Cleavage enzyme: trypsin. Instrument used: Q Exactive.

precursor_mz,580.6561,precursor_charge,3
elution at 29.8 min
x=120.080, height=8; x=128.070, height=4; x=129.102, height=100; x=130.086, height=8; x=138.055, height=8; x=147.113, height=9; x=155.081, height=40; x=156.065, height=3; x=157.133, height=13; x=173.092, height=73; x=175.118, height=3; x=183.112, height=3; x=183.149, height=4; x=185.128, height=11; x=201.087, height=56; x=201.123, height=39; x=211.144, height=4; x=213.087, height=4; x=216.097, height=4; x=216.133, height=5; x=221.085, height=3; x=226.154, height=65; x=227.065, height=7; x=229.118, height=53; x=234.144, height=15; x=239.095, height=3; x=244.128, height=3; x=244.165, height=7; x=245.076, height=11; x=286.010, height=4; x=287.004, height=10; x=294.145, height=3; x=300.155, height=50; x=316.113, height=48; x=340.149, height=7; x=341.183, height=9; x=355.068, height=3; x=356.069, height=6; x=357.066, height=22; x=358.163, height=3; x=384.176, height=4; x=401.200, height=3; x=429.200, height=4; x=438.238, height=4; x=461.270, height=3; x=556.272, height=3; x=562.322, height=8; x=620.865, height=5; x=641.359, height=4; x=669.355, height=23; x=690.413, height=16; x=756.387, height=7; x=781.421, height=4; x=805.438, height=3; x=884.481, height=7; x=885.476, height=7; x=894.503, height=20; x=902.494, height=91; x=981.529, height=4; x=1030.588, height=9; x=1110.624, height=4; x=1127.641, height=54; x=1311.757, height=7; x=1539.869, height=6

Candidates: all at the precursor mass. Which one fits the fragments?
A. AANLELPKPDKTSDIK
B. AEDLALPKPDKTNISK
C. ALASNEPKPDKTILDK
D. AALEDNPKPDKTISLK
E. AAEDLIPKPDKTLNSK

The peptide is AEDLALPKPDKTNISK (B). Number of matched b and y ions: 1 for A, 15 for B, 2 for C, 2 for D and 10 for E.

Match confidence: 0.99
Marked peaks: y1-H2O (129.102); y1-NH3 (130.086); y1 (147.113); LA-CO internal (157.133); a2 (173.092); IS-H2O internal (183.112); LP-CO internal (183.149); LA internal (185.128); b2 (201.087); IS internal (201.123); LP internal (211.144); PD internal (213.087); TN internal (216.097); y2-H2O (216.133); PK internal (226.154); ED-H2O internal (227.065); DL internal (229.118); y2 (234.144); DK internal (244.128); ED internal (245.076); DLA internal (300.155); b3 (316.113); EDL-H2O internal (340.149); KPD internal (341.183); EDL internal (358.163); a4 (401.200); b4 (429.200); y4 (461.270); PDKTN internal (556.272); y5 (562.322); y11++ (620.865); PDKTNI internal (669.355); y6 (690.413); y7 (805.438); y8-H2O (884.481); y8 (902.494); y9 (1030.588); y10 (1127.641); y12 (1311.757); y14 (1539.869)